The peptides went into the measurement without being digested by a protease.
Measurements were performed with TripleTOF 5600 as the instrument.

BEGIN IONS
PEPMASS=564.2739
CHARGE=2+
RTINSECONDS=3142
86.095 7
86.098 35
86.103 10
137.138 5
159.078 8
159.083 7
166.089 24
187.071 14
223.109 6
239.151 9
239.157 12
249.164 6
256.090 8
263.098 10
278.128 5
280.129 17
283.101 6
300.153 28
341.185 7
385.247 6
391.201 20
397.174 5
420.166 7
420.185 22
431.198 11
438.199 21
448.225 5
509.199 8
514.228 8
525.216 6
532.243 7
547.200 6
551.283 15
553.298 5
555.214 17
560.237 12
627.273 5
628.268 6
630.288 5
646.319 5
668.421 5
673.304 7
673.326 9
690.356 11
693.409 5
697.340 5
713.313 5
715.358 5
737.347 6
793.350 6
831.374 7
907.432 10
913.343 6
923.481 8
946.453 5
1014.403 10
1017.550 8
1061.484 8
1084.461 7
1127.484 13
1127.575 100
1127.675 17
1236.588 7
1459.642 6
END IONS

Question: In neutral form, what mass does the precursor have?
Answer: With 1.00728 as the proton mass, (m/z − 1.00728) × 2 = 1126.533 Da.

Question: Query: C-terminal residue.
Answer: That is phenylalanine (F).

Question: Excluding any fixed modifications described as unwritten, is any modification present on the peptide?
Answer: Modifications to report: none.

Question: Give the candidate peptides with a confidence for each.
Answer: GEIYNIGTNF, probability 0.99

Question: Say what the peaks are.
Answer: 86.095 = L/I immonium; 159.078 = a2; 166.089 = y1; 187.071 = b2; 263.098 = y2-NH3; 280.129 = y2; 300.153 = b3; 391.201 = int(IYN); 420.185 = y4-H2O; 438.199 = y4; 551.283 = y5; 560.237 = b5-NH3; 673.326 = b6-NH3; 690.356 = b6; 831.374 = b8-NH3

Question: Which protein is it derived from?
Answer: dTDP-D-glucose 4,6-dehydratase (TGDS, O95455), residues 252 to 261.

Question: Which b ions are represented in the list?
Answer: b2, b3 and b6.